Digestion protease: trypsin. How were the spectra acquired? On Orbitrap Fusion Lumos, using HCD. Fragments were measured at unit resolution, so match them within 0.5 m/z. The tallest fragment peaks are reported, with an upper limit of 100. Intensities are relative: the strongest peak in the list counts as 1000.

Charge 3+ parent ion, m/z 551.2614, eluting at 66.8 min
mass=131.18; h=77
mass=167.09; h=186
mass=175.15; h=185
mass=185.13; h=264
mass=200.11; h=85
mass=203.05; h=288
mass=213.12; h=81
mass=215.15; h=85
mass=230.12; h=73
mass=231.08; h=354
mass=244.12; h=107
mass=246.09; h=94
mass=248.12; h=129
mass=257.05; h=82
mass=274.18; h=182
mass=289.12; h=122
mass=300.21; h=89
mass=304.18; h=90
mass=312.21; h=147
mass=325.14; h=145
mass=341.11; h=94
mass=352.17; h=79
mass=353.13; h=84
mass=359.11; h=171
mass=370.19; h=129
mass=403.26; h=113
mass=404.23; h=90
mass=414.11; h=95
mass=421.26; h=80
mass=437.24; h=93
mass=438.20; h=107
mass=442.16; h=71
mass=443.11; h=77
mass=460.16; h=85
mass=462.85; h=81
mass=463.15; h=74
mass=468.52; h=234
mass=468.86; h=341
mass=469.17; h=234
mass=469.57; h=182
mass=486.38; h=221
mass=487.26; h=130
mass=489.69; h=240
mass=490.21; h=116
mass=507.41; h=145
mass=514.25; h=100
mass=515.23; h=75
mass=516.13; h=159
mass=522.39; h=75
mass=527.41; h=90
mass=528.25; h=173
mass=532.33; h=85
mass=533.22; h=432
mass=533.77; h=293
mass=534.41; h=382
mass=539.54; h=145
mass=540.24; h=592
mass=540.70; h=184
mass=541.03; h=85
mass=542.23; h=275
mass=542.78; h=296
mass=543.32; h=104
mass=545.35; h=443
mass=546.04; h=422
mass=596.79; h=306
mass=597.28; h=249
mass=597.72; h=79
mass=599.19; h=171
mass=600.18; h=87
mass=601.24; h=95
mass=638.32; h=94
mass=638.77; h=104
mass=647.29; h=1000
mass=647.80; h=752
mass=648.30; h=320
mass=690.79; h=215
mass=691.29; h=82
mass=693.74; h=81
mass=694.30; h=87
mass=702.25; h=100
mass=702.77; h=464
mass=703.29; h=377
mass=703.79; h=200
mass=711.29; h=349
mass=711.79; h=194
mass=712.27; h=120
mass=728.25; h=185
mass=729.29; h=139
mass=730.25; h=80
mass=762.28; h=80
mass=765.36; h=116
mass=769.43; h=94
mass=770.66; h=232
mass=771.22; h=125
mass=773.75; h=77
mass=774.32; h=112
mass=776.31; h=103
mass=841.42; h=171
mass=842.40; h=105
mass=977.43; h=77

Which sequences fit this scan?
DDQTLTHLEASEHR
Match confidence: 99%

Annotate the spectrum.
| m/z | ion |
|---|---|
| 175.15 | y1 +R |
| 312.21 | y2 +H |
| 528.25 | y4 +SE |
| 599.19 | y5 +A |
| 728.25 | y6 +E |
| 841.42 | y7 +L |
| 421.26 | y7^2+ |
| 489.69 | y8^2+ +H |
| 540.24 | y9^2+ +T |
| 596.79 | y10^2+ +L |
| 647.29 | y11^2+ +T |
| 711.29 | y12^2+ +Q |
| 231.08 | b2 +DD |
| 359.11 | b3 +Q |
| 460.16 | b4 +T |
| 462.85 | b8^2+ |
| 527.41 | b9^2+ +E |
| 341.11 | b3-H2O |
| 442.16 | b4-H2O |
| 443.11 | b4-NH3 |
| 203.05 | a2 |
| 545.35 | precursor-H2O^3+ |
| 600.18 | y5 13C |
| 842.40 | y7 13C |

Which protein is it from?
Fibroblast growth factor receptor-like 1 (Fgfrl1, Q91V87), residues 183 to 196.

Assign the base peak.
You are looking at y11^2+ at m/z 647.29, which corresponds to the last 11 residues (TLTHLEASEHR), charge 2+.

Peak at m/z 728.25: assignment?
The peak at m/z 728.25 is y6: the last 6 residues (EASEHR), charge 1+.

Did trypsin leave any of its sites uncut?
No missed cleavages.